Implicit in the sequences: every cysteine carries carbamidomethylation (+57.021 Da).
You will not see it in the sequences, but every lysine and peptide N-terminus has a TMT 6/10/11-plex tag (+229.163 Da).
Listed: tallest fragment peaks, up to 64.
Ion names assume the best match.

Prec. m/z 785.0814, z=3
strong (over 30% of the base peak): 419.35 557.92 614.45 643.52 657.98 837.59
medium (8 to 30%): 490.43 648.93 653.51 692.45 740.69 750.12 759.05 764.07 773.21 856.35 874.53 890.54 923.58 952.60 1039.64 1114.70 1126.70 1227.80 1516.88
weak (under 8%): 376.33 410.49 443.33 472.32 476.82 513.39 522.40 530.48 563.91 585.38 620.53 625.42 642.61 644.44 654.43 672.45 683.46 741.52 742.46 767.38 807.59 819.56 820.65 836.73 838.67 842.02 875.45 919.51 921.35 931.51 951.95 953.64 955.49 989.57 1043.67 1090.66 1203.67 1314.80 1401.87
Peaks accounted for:
* 376.33 = y1
* 490.43 = y2
* 653.51 = y3
* 837.59 = y5
* 419.35 = y5^2+
* 952.60 = y6
* 476.82 = y6^2+
* 1039.64 = y7
* 1126.70 = y8
* 563.91 = y8^2+
* 620.53 = y9^2+
* 764.07 = y12^2+
* 856.35 = y14^2+
* 443.33 = b2
* 530.48 = b3
* 643.52 = b4
* 1043.67 = b8
* 1114.70 = b9
* 557.92 = b9^2+
* 1227.80 = b10
* 614.45 = b10^2+
* 1314.80 = b11
* 657.98 = b11^2+
* 1401.87 = b12
* 1516.88 = b13
* 759.05 = b13^2+
* 989.57 = b17^2+
* 819.56 = y5-H2O
* 820.65 = y5-NH3
* 513.39 = b3-NH3
* 625.42 = b4-H2O
* 648.93 = b11-H2O^2+
* 692.45 = b12-H2O^2+
* 750.12 = b13-H2O^2+
* 842.02 = b15-H2O^2+
* 923.58 = b16-H2O^2+
* 740.69 = b5 or y4
* 644.44 = b4 isotope
* 654.43 = y3 isotope
* 838.67 = y5 isotope
* 953.64 = y6 isotope
Proposed sequence: NVSIPSSEALSSDPSYNK, probability 0.99
Mods: only the fixed ones
Molecular formula: C96[13C]8H167N23[15N]2O36
Precursor error: +0.4 ppm
Explained intensity: 81%
Species: Homo sapiens
Precursor neutral mass: 2352.222 Da
Order taken from the database: N1-V2, P5-S6, S7-E8, P14-S15

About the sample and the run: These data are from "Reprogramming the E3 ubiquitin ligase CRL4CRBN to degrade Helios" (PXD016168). The sample originates from Homo sapiens. Sample details: run type: fraction series; strain: Jurkat; material: cells; health: T-cell acute lymphoblastic leukemia cell line; time: 4 hours; tmt channels: vehicle (DMSO) x3, ALV1 1 µM, ALV2 1 µM; fraction: 18. Proteins were subjected to digestion with trypsin. The fragmentation method was CID, and the measurements were made on Orbitrap Fusion Lumos. Low-resolution MS/MS; allow 0.5 m/z on fragment masses.